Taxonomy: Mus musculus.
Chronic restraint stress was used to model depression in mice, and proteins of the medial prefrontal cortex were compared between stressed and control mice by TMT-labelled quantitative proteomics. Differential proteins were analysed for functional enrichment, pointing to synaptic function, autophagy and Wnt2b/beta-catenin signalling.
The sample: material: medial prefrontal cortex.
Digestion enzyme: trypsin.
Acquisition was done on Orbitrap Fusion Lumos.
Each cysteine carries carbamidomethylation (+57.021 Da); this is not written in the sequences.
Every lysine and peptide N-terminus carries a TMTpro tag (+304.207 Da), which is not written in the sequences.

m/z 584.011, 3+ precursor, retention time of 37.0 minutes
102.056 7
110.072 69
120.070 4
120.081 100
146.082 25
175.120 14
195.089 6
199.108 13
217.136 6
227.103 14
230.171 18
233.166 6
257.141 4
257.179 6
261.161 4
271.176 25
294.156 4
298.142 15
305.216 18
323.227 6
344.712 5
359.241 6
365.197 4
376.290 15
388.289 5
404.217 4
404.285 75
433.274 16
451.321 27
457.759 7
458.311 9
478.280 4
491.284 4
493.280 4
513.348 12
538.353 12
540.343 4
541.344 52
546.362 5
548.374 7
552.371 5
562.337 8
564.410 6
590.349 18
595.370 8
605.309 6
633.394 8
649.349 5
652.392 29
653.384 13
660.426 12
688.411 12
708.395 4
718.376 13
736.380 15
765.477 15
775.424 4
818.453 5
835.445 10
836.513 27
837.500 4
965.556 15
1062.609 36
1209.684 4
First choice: VHFPEALGHVALR, probability 99%
Explained intensity: 68%
Protein: Membrane-associated phosphatidylinositol transfer protein 1 (Pitpnm1, O35954)
Protein positions: 466-478
Taxon: Mus musculus
Neutral mass: 1749.011 Da
Order not shown by the fragments: A11-L12
Fragment ions: [(102.06, "immonium E"), (110.07, "immonium H"), (120.08, "immonium F"), (175.12, "y1"), (195.09, "int. GH"), (199.11, "int. PE-CO"), (227.10, "int. PE"), (271.18, "b2^2"), (294.16, "int. GHV"), (298.14, "int. PEA"), (305.22, "whole tag"), (344.71, "b3^2"), (359.24, "y3"), (365.20, "int. GHVA"), (376.29, "a1"), (404.29, "b1"), (457.76, "b5^2"), (458.31, "y4"), (493.28, "b6^2"), (513.35, "a2"), (541.34, "b2"), (595.37, "y5"), (605.31, "int. PEALGH"), (652.39, "y6"), (688.41, "b3"), (765.48, "y7"), (836.51, "y8"), (965.56, "y9"), (1062.61, "y10"), (1209.68, "y11")]